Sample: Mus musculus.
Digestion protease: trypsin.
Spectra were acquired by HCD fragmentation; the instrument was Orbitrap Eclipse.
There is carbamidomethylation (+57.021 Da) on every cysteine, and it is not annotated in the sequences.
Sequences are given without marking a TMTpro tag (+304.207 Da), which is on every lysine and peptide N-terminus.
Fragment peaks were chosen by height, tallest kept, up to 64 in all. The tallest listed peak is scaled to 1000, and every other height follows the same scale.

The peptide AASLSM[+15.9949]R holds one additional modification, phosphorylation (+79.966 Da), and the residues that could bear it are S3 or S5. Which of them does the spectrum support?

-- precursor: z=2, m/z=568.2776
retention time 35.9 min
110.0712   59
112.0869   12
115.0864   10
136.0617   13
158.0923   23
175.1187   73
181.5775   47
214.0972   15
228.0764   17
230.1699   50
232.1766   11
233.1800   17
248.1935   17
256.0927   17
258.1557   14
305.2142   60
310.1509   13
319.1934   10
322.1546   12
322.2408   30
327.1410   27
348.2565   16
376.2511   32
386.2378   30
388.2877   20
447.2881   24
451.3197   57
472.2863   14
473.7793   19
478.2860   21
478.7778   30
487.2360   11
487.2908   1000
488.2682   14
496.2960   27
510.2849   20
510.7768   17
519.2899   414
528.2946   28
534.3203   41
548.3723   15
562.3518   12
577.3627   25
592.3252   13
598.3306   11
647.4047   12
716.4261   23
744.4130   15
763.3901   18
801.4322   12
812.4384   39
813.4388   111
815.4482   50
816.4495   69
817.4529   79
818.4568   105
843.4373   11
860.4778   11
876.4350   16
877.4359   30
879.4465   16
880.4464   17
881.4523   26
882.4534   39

Placement on S5 fits b(3) at 534.3203 and b(4) at 647.4047; placement on S3 does not. Position of the modification: S5. Written out: AASLS[+79.9663]M[+15.9949]R.

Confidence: high
Peak identities: 519.2899 precursor-H3PO4^2+, 175.1187 y(1), 305.2142 intact tag, 534.3203 b(3), 376.2511 b(1), 447.2881 b(2), 716.4261 b(5)-H3PO4, 158.0923 y(1)-NH3, 348.2565 a(1), 258.1557 y(2)-CH4SO, 647.4047 b(4), 112.0869 imm(R-NH3), 322.1546 y(2)